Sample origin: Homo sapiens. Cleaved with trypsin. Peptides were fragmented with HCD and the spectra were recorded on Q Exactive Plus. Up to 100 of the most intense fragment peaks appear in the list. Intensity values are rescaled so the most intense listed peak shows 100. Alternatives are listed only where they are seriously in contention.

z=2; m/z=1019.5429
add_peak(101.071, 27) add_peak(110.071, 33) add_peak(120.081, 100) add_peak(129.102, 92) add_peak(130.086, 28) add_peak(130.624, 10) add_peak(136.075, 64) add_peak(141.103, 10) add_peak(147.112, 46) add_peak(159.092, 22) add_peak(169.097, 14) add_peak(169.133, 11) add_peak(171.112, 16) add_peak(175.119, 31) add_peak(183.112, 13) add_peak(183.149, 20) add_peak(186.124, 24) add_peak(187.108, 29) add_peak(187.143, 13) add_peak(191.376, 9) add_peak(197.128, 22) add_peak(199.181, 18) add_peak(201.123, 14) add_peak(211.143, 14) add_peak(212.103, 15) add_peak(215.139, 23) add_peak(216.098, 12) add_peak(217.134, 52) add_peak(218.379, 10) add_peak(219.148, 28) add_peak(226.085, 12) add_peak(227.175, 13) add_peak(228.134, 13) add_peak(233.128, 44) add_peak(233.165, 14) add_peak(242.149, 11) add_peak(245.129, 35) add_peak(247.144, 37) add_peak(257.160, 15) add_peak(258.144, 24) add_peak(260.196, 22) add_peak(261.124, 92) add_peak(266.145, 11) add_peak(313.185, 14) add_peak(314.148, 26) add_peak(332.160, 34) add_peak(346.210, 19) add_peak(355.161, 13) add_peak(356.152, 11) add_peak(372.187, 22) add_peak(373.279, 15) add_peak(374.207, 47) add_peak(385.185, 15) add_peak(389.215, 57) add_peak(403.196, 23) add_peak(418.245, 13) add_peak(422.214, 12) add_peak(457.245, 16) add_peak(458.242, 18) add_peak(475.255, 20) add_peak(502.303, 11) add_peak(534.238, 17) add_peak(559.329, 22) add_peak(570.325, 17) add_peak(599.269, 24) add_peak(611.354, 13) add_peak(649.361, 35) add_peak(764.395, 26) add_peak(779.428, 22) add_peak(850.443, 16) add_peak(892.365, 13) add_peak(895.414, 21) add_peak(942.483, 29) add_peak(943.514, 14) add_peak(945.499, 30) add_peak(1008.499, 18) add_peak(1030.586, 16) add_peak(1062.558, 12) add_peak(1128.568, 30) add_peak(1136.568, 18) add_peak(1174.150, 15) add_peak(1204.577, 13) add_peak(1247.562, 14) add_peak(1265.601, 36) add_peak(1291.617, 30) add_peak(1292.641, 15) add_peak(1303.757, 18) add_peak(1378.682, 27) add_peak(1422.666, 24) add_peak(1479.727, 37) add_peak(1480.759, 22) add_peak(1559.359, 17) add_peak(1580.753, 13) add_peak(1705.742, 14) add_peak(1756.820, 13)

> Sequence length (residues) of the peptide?
Residues: 17.

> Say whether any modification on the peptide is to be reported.
Negative.

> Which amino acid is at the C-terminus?
K = lysine.

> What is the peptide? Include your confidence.
GKPYLTLEQLMDFINQK (firm, 99%)

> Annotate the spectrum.
immonium Q 101.07
immonium F 120.08
y1-H2O 129.10
y1-NH3 130.09
immonium Y 136.08
y1 147.11
b2-NH3 169.10
b2 186.12
y2-H2O 257.16
y2-NH3 258.14
b3-NH3 266.15
y3-NH3 372.19
int. PYL 374.21
y3 389.22
int. PYLT 475.26
y4 502.30
b5 559.33
y5 649.36
y6 764.40
y8 1008.50
y9 1136.57
y10 1265.60
y11 1378.68
y12 1479.73
Probably co-isolated: DVPFSAMYWYNYEILK, 2+, precursor 1019.98. Ions: y2 260.20, y3 373.28, y6 779.43, y7 942.48, y8 1128.57, y10 1422.67